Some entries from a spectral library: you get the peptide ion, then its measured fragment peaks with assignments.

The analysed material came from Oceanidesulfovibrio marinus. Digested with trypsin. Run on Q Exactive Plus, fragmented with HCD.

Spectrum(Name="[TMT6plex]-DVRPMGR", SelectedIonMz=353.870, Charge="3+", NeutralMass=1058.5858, masses=[110.071, 112.087, 115.087, 116.071, 120.081, 152.049, 158.092, 170.120, 173.128, 175.088, 175.119, 176.159, 184.118, 205.640, 220.770, 230.170, 230.620, 232.140, 239.150, 241.631, 248.180, 251.149, 262.049, 262.144, 271.150, 273.212, 276.142, 284.176, 285.147, 289.132, 291.681, 298.173, 300.686, 306.159, 318.687, 321.193, 327.692, 331.219, 334.185, 335.864, 339.234, 344.193, 345.197, 347.215, 348.223, 358.204, 358.911, 367.228, 376.275, 377.196, 430.285, 444.263, 445.298, 452.247, 458.280, 460.233, 463.307, 482.255, 490.280, 533.292, 550.278, 551.271, 569.286, 577.312], heights=[62, 11, 7, 3, 5, 3, 11, 15, 3, 3, 34, 6, 14, 4, 6, 28, 6, 4, 11, 13, 10, 4, 4, 6, 6, 19, 8, 13, 17, 4, 8, 6, 16, 7, 7, 8, 4, 5, 4, 4, 3, 3, 100, 14, 5, 99, 7, 17, 18, 36, 9, 6, 4, 4, 23, 26, 39, 9, 9, 5, 5, 5, 11, 5], assignment=["", "Imm-R-NH3", "", "", "", "", "y1-NH3", "", "", "", "y1", "", "", "", "", "tag ion", "y4^2", "y2", "", "", "", "", "", "", "", "", "", "", "", "", "b3-H2O^2", "", "b3^2", "", "", "", "", "", "", "", "", "", "b1", "", "", "y6^2", "", "", "", "", "", "b2", "", "", "", "y4", "", "", "", "", "", "", "", ""])
Confidence in the match: 0.90

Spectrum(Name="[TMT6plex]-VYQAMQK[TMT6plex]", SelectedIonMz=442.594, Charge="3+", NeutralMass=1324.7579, masses=[100.112, 104.053, 120.081, 136.075, 175.118, 185.165, 199.107, 203.118, 213.160, 214.086, 220.454, 230.170, 233.165, 248.180, 262.160, 267.091, 267.116, 295.086, 295.111, 303.694, 304.196, 315.259, 316.165, 329.238, 335.693, 336.195, 342.270, 343.254, 369.241, 369.741, 373.744, 376.275, 379.226, 379.724, 393.233, 408.195, 410.272, 414.327, 421.751, 422.252, 459.312, 462.208, 475.343, 487.307, 492.302, 504.334, 516.805, 523.310, 588.427, 589.430, 592.363, 606.381, 607.384, 620.359, 670.380, 671.381, 686.408, 691.397, 726.418, 728.412, 736.500, 746.483, 757.444, 758.442], heights=[80, 13, 32, 4, 7, 39, 6, 14, 17, 9, 10, 30, 10, 21, 4, 12, 29, 8, 18, 7, 13, 15, 4, 7, 14, 25, 6, 100, 5, 9, 5, 80, 6, 7, 5, 15, 7, 22, 5, 6, 13, 4, 40, 7, 9, 22, 5, 17, 20, 23, 4, 14, 17, 12, 8, 15, 6, 15, 9, 9, 5, 5, 28, 33], assignment=["", "Imm-M", "", "Imm-Y", "", "", "", "", "", "", "", "tag ion", "", "", "", "", "", "", "", "", "", "", "", "b1", "", "", "", "", "", "", "", "y1", "", "", "", "", "", "", "", "", "", "", "", "y2-NH3", "b2", "y2", "", "", "", "", "a3", "", "", "b3", "", "", "", "b4", "", "", "", "", "", ""])
Confidence in the match: 0.98

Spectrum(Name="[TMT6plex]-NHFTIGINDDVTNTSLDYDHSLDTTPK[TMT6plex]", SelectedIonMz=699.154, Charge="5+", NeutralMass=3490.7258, masses=[110.071, 136.076, 174.977, 174.987, 175.102, 175.112, 175.119, 198.087, 216.098, 230.170, 235.082, 237.168, 248.180, 252.109, 329.238, 376.275, 426.291, 442.322, 450.250, 472.325, 473.328, 505.318, 506.793, 513.332, 539.376, 592.621, 604.388, 621.322, 621.824, 642.437, 651.344, 653.401, 654.402, 667.904, 670.328, 675.425, 677.718, 678.841, 681.449, 691.430, 714.379, 719.862, 722.381, 725.440, 728.374, 728.876, 731.302, 745.457, 746.461, 760.875, 761.375, 769.893, 778.896, 817.420, 835.917, 860.935, 861.486, 895.545, 912.451, 974.571, 1024.587, 1170.690, 1241.738, 1243.733], heights=[7, 3, 6, 5, 12, 10, 3, 3, 7, 20, 5, 59, 15, 15, 4, 33, 7, 4, 5, 4, 100, 5, 5, 3, 6, 4, 3, 4, 5, 8, 4, 4, 18, 19, 9, 7, 11, 33, 14, 5, 3, 3, 4, 4, 15, 16, 4, 4, 19, 4, 5, 8, 10, 4, 5, 5, 5, 4, 3, 5, 5, 6, 5, 5], assignment=["Imm-H", "Imm-Y", "", "", "", "", "", "TN-H2O internal", "TN internal", "tag ion", "", "y2^2", "", "", "", "y1", "", "", "b6^2", "", "y2", "", "b7^2", "", "", "", "", "b9^2", "y9^2", "", "", "", "", "", "b10-NH3^2", "y4", "", "b10^2", "", "", "", "b11-NH3^2", "", "", "b11^2", "b11^2+i", "", "", "", "y11^2", "y11^2+i", "b12-H2O^2", "b12^2", "y12^2", "b13^2", "y13^2", "", "", "", "", "", "", "", ""])
Confidence in the match: 0.99

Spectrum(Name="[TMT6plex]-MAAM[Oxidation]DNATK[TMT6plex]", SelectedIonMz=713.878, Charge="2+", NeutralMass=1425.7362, masses=[170.465, 220.748, 230.171, 333.216, 361.211, 376.276, 432.249, 477.324, 503.286, 548.361, 647.338, 650.309, 650.362, 662.405, 665.887, 672.875, 673.368, 681.878, 701.349, 704.872, 706.364, 765.350, 777.431, 860.467, 931.507, 1002.545, 1066.539, 1204.624, 1205.623, 1269.623], heights=[1, 1, 9, 2, 6, 4, 4, 2, 3, 1, 2, 1, 3, 6, 3, 1, 2, 100, 4, 2, 2, 2, 1, 1, 1, 2, 1, 2, 3, 2], assignment=["", "", "tag ion", "a1", "b1", "y1", "b2", "y2", "b3", "y3", "", "", "", "y4", "", "", "", "prec-CH4SO^2", "b5-CH4SO", "prec-H2O^2", "", "b5", "y5", "y6-CH4SO", "y7-CH4SO", "y8-CH4SO", "y8", "", "", ""])
Confidence in the match: 0.99